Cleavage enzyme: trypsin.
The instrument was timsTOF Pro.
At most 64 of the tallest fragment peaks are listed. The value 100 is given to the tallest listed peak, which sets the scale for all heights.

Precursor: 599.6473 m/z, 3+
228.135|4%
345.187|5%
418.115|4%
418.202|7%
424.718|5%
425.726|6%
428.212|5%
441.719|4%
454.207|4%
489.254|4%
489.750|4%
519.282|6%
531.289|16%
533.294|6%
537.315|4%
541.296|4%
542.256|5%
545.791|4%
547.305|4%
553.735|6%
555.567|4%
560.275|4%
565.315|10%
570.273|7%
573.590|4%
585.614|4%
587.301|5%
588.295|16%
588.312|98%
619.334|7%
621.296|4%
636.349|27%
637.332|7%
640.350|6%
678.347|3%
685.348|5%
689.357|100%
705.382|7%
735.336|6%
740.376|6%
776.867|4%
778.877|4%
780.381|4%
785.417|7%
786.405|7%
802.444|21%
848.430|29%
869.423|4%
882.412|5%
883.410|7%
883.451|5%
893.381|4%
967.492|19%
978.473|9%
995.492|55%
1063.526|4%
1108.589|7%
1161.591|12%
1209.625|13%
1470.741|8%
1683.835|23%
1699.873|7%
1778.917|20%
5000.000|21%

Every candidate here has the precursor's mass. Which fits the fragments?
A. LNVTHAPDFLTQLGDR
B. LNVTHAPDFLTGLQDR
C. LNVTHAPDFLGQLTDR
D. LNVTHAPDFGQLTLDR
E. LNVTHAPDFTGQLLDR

B fits best. Per candidate, the matched b and y ions number 17 for A, 19 for B, 15 for C, 12 for D and 12 for E.

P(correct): 99%
Peak annotations: 228.14 (b2), 345.19 (y6^2+), 418.20 (y3), 424.72 (b8^2+), 489.25 (b9-18^2+), 531.29 (y4), 537.32 (a5), 545.79 (b10-18^2+), 547.31 (b5-18), 565.32 (b5), 588.31 (y5), 636.35 (b6), 685.35 (y12^2+), 689.36 (y6), 785.42 (y14^2+), 802.44 (y7), 848.43 (b8), 978.47 (b9-17), 995.49 (b9), 1108.59 (b10), 1161.59 (y10), 1209.63 (b11), 1470.74 (y13), 1683.84 (y15)